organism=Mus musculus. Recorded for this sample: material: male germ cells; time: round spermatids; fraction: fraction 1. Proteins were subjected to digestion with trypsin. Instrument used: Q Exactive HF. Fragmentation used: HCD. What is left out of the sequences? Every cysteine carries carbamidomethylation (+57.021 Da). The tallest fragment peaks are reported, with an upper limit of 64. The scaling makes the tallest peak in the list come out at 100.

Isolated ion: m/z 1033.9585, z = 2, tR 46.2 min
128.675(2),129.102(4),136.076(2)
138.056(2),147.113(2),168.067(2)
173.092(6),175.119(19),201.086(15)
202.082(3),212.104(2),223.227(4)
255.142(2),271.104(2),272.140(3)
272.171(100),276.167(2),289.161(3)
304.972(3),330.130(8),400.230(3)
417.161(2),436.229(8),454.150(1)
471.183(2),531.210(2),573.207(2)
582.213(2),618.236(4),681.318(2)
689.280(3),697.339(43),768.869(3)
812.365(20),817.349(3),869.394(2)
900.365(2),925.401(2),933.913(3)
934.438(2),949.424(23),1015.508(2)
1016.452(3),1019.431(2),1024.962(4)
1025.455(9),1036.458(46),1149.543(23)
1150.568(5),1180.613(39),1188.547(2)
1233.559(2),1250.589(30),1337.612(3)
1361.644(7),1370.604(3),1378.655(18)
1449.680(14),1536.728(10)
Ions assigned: 173.092 [a2+], 175.119 [y1+], 201.086 [b2+], 202.082 [SN internal], 272.140 [y2-NH3+], 289.161 [y2+], 330.130 [b3+], 417.161 [b4+], 436.229 [y3+], 531.210 [b5+], 618.236 [b6+], 681.318 [y12-NH3++], 689.280 [b7+], 697.339 [y6+], 768.869 [y14++], 812.365 [y7+], 869.394 [y16++], 900.365 [b9-H2O+], 925.401 [y17-NH3++], 933.913 [y17++], 949.424 [y8+], 1019.431 [y9-NH3+], 1024.962 [precursor-H2O++], 1025.455 [precursor-NH3++], 1036.458 [y9+], 1149.543 [y10+], 1233.559 [y11-NH3+], 1250.589 [y11+], 1378.655 [y12+], 1449.680 [y13+], 1536.728 [y14+]
Likeliest peptide: AEESNSAQTLSHDGGFFNR
Confidence: near certain
Next best: nothing close
Formula: C86H127N27O33; Explained intensity: 62%; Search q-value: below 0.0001; Protein's organism: Mus musculus; Residues the ladder does not order: A1-E2, G14-F16